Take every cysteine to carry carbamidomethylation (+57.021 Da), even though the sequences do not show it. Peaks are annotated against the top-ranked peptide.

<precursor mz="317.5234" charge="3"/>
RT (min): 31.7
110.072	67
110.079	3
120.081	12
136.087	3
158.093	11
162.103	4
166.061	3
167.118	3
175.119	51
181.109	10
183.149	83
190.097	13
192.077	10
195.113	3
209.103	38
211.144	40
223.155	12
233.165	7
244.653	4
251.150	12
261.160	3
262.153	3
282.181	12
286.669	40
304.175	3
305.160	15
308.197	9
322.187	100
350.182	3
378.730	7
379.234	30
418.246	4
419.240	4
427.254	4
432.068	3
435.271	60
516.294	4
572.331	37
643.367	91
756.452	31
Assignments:
| m/z | ion |
|---|---|
| 175.119 | y1 +R |
| 322.187 | y2 +F |
| 435.271 | y3 +I |
| 572.331 | y4 +H |
| 286.669 | y4^2 |
| 643.367 | y5 +A |
| 756.452 | y6 +L |
| 378.730 | y6^2 |
| 427.254 | y7^2 +P |
| 195.113 | b2 +PP |
| 308.197 | b3 +L |
| 379.234 | b4 +A |
| 516.294 | b5 +H |
| 158.093 | y1-NH3 |
| 304.175 | y2-H2O |
| 305.160 | y2-NH3 |
| 418.246 | y3-NH3 |
| 167.118 | a2 |
| 181.109 | internal AH-CO |
| 183.149 | internal PL-CO |
| 209.103 | internal AH |
| 211.144 | internal PL |
| 223.155 | internal HI-CO |
| 233.165 | internal IF-CO |
| 251.150 | internal HI |
| 261.160 | internal IF |
| 282.181 | internal PLA |
| 419.240 | internal PLAH |
| 110.072 | Imm-H |
| 120.081 | Imm-F |
Ranked matches:
1. PPLAHIFR | firm
PTMs: none
Formula: C46H71N13O9
Theoretical neutral mass: 949.5498 Da
Precursor mass error: -1.5 ppm
Matched intensity: 94%
Bonds covered: 7 of 7
Taxon: Homo sapiens
Neutral mass: 949.548 Da
Residues the ladder does not order: none

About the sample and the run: Taxon: Homo sapiens. Fragmentation method: HCD.